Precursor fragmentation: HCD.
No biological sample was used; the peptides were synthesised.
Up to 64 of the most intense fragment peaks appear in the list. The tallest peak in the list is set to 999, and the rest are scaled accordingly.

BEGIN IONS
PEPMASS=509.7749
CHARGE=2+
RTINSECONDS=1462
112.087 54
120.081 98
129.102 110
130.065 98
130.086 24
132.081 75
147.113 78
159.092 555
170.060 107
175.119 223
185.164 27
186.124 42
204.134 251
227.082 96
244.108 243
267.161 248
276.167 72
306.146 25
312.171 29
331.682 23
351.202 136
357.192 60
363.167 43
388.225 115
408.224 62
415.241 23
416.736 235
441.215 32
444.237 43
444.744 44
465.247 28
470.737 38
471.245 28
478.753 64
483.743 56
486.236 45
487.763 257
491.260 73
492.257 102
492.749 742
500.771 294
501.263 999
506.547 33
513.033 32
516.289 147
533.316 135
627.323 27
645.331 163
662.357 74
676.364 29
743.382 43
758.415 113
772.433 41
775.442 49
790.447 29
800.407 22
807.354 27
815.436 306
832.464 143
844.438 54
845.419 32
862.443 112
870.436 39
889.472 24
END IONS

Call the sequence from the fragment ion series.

The precursor appears at m/z 509.7749 with charge 2+; its neutral mass is 1017.535 Da.

y ions in order from the C-terminus, measured from water plus a proton (19.018):
y1 175.119: +156.101 = R
y2 276.167: +101.048 = T
y4 533.316: +257.149 = a gap that fits E + K, or R + T (order open)
y5 662.357: +129.041 = E
y6 775.442: +113.085 = L/I
y7 832.464: +57.022 = G
From the final y ion to the full peptide (MH+): 186.08 = W

Reading the b ions from the N-terminus, with a proton (1.007) as the start:
b2 244.108: +243.101 = a gap that fits D + Q, or E + N, or G + W (order open)
b3 357.192: +113.084 = L/I
b4 486.236: +129.044 = E
b6 743.382: +257.146 = a gap that fits E + K, or R + T (order open)
b7 844.438: +101.056 = T
Interval from the last b ion to the full peptide (MH+ less H2O): 156.09 = R

The steps fix WGLE[257.146]TR, where a mass stands for residues that they leave open. Mass does not tell L from I, so L stands for either.

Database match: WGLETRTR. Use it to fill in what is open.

257.146 Da is TR, whose residues add up to 257.149.
Calculated mass 1017.536 Da; observed 1017.535 Da.

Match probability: 99%
Identified fragments: 175.12 is y(1), 276.17 is y(2), 533.32 is y(4), 267.16 is y(4)++, 662.36 is y(5), 331.68 is y(5)++, 775.44 is y(6), 388.23 is y(6)++, 832.46 is y(7), 416.74 is y(7)++, 244.11 is b(2), 357.19 is b(3), 486.24 is b(4), 743.38 is b(6), 844.44 is b(7), 415.24 is y(3)-NH3, 516.29 is y(4)-NH3, 645.33 is y(5)-NH3, 758.42 is y(6)-NH3, 815.44 is y(7)-NH3, 408.22 is y(7)-NH3++, 500.77 is parent-H2O++, 501.26 is parent-NH3++, 112.09 is R-NH3 immonium, 159.09 is W immonium